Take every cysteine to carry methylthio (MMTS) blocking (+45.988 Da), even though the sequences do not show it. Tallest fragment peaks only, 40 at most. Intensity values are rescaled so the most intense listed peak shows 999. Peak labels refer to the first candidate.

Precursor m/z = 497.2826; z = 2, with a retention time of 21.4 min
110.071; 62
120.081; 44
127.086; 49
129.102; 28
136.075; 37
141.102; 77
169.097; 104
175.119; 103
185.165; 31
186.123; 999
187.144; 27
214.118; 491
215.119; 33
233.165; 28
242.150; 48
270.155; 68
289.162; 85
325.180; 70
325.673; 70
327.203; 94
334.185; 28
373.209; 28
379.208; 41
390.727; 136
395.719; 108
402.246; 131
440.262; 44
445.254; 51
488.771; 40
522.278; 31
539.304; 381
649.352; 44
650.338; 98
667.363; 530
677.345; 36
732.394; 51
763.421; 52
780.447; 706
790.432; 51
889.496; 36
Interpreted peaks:
186.12	a2
780.45	y6
667.36	y5
214.12	b2
539.30	y4
390.73	y6++
402.25	y3
175.12	y1
650.34	y5-NH3
327.20	b3
289.16	y2
325.67	y5-NH3++
270.16	y4++
110.07	immonium H
763.42	y6-NH3
242.15	int. IQ
440.26	y7++
379.21	int. IQH
488.77	prec-NH3++
522.28	y4-NH3
334.19	y5++
Suggested sequence: NVIQHINR (prob. 99%)
Molecular formula: C42H72N16O12
Mass error: -0.9 ppm
Protein: LINE-1 retrotransposable element ORF2 protein (O00370)
Species: Homo sapiens
Order not shown by the fragments: none

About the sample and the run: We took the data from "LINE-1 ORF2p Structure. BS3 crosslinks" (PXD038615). Source species: Homo sapiens. Experimental condition: material: purified full-length ORF2p protein; treatment: BS3 cross-linker. Cleaved with trypsin. Fragment spectra were generated by HCD and measured on Orbitrap Exploris 480.